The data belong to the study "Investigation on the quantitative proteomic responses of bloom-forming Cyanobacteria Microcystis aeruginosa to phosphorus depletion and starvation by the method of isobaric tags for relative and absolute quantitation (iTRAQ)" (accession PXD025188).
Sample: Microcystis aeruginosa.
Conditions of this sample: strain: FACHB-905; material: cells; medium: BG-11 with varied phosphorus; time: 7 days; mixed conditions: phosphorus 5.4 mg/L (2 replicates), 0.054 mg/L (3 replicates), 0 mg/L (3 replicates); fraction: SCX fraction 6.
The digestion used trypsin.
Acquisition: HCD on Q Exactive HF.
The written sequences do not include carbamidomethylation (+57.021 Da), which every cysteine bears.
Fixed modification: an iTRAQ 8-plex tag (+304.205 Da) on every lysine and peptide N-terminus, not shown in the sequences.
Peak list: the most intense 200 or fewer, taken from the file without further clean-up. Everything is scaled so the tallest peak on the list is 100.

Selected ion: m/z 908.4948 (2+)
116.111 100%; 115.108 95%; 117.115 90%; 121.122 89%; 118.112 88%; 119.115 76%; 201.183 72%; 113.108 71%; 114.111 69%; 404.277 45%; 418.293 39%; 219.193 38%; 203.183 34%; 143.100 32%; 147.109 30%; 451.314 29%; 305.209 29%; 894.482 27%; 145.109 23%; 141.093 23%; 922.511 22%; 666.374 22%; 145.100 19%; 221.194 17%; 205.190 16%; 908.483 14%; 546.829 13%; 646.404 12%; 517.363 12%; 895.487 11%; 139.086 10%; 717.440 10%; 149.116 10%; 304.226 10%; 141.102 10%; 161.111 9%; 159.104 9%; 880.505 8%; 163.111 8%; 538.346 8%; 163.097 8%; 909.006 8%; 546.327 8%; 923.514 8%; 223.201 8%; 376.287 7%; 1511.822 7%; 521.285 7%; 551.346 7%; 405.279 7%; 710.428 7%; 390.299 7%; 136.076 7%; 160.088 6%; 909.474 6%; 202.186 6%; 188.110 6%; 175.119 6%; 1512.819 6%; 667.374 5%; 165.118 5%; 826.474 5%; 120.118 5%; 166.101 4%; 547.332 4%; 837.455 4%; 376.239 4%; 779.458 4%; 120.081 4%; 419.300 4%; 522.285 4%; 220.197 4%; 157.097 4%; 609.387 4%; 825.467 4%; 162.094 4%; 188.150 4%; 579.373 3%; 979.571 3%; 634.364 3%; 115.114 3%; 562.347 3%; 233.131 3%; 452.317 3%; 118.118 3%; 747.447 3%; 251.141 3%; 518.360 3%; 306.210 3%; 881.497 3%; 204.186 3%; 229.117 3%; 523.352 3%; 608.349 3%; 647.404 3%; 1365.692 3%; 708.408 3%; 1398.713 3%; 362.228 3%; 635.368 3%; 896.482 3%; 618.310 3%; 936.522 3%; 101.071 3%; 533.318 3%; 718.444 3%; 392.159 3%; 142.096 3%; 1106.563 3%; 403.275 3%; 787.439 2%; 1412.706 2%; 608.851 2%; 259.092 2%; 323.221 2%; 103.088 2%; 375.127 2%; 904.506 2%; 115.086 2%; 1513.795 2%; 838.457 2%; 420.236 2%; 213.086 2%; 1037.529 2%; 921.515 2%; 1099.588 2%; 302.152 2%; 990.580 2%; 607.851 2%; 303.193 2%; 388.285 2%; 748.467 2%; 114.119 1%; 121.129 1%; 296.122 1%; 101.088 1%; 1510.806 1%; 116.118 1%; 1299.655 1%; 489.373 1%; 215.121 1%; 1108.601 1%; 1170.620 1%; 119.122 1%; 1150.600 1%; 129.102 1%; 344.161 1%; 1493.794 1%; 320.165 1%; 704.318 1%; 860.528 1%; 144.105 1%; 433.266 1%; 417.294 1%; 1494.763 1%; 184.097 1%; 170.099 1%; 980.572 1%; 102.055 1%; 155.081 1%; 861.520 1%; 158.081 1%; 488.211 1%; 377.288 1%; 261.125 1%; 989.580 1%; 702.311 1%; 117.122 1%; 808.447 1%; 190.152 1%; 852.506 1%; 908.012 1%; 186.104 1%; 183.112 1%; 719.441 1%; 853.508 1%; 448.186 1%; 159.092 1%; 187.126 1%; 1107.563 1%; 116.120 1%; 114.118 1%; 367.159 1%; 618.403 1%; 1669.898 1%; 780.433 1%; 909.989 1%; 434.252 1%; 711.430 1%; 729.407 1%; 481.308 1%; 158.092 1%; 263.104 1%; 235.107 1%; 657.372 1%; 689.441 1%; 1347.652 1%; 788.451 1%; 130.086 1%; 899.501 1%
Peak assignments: 451.314 = y(1) +K, 538.346 = y(2) +S, 609.387 = y(3) +A, 710.428 = y(4) +T, 825.467 = y(5) +N[+0.9840], 922.511 = y(6) +P, 1037.529 = y(7) +D, 1150.600 = y(8) +L, 1412.706 = y(10) +FD, 404.277 = b(1) +V, 551.346 = b(2) +F, 666.374 = b(3) +D, 779.458 = b(4) +L, 894.482 = b(5) +D, 1106.563 = b(7) +PN[+0.9840], 1365.692 = b(10) +TAS, 904.506 = y(6)-H2O, 1347.652 = b(10)-H2O, 376.287 = a(1), 523.352 = a(2), 899.501 = precursor-H2O++, 305.209 = tag ion, 113.108 = reporter ion, 114.111 = reporter ion, 114.118 = reporter ion, 114.119 = reporter ion, 115.108 = reporter ion, 115.114 = reporter ion, 116.111 = reporter ion, 116.118 = reporter ion, 116.120 = reporter ion, 117.115 = reporter ion, 117.122 = reporter ion, 118.112 = reporter ion, 118.118 = reporter ion, 119.115 = reporter ion, 119.122 = reporter ion, 120.118 = reporter ion, 121.122 = reporter ion, 306.210 = tag ion 13C, 377.288 = a(1) 13C, 405.279 = b(1) 13C, 452.317 = y(1) 13C, 667.374 = b(3) 13C, 711.430 = y(4) 13C, 895.487 = b(5) 13C, 923.514 = y(6) 13C, 1107.563 = b(7) 13C
Best candidate: VFDLDPN[+0.9840]TASK
Estimated probability: 99%
Formula: C67[13C]14H130N18[15N]2O26; Monoisotopic mass: 1814.9876 Da; Error: -6.9 ppm; Matched intensity: 54%; Backbone bonds with an ion: 10 of 10; Species: Microcystis aeruginosa; Observed mass: 1814.975 Da